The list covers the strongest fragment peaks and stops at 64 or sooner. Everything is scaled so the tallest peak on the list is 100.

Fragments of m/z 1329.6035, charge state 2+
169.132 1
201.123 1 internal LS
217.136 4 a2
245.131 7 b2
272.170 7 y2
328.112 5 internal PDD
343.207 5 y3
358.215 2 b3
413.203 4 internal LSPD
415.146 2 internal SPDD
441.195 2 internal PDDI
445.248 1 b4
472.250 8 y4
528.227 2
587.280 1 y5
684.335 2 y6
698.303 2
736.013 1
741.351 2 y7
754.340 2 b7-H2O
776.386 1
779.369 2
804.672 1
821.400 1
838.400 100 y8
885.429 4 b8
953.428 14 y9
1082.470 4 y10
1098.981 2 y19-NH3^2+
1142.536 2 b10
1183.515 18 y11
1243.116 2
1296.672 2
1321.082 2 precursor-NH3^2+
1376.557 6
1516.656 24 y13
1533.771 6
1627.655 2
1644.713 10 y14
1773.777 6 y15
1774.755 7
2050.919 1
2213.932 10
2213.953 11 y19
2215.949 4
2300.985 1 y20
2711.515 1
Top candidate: LMLSPDDIEQWFTEDPGPDEAPR
Conf.: high, 99%
Modifications: none
Molecular formula: C117H172N28O41S
Calculated monoisotopic mass: 2657.1955 Da
Mass error: -1.2 ppm
Explained intensity: 83%
Cleavages seen: 16 of 22
Source protein: Cellular tumor antigen p53 (TP53, P04637)
Protein's organism: Homo sapiens
Measured neutral mass: 2657.192 Da
Termini: one end was not made by the enzyme
Residues the ladder does not order: L1-M2, P5-I8, W11-F12, P22-R23

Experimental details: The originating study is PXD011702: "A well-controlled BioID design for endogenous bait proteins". Species sampled: Homo sapiens. Sample details: strain: HCT116; material: cells; treatment: doxorubicin and biotin; dose: doxorubicin 1 µM; biotin 50 µM; time: 24 h; medium: McCoy's 5A with dialyzed FBS; extract: streptavidin enrichment of biotinylated proteins. The peptides come from proteins digested with trypsin. The spectra were recorded on Q Exactive. Peaks come from MaxQuant's processed lists, in which most multiply charged fragments are given as 1+.